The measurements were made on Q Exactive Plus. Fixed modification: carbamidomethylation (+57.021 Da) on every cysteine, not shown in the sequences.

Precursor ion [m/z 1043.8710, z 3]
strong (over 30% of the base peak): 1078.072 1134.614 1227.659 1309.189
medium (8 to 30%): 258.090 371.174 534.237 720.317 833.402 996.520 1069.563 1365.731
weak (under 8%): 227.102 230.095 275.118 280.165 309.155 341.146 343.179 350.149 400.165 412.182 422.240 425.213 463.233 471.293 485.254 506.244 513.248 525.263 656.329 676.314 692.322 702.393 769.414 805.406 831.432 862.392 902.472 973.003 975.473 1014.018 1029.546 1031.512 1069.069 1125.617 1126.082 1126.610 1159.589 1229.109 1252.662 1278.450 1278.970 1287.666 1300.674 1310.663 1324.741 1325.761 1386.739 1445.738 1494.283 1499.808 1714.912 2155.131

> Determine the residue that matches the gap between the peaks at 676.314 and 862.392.
Observed 186.078, residue mass 186.079, matched to tryptophan (W).

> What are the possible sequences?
{"AAPCIYWLPLTESQIVQKEAEQAERAK": "near certain"}

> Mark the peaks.
230.095 [internal PC-CO]; 258.090 [internal PC]; 343.179 [y6-NH3++]; 350.149 [internal YW]; 371.174 [internal PCI]; 400.165 [b4]; 463.233 [internal IYW]; 485.254 [a5]; 513.248 [b5]; 534.237 [internal PCIY]; 656.329 [internal PLTESQ]; 676.314 [b6]; 702.393 [y6]; 720.317 [internal PCIYW]; 831.432 [y7]; 833.402 [internal PCIYWL]; 862.392 [b7]; 902.472 [y8]; 973.003 [y17++]; 975.473 [b8]; 996.520 [y25+++]; 1029.546 [y18++]; 1031.512 [y9]; 1069.069 [y19-H2O++]; 1069.563 [y19-NH3++]; 1078.072 [y19++]; 1125.617 [y20-H2O++]; 1134.614 [y20++]; 1227.659 [y21++]; 1287.666 [y11]; 1300.674 [y22-NH3++]; 1309.189 [y22++]; 1365.731 [y23++]; 1386.739 [y12]; 1445.738 [y24++]; 1494.283 [y25++]; 1499.808 [y13]; 1714.912 [y15]; 2155.131 [y19]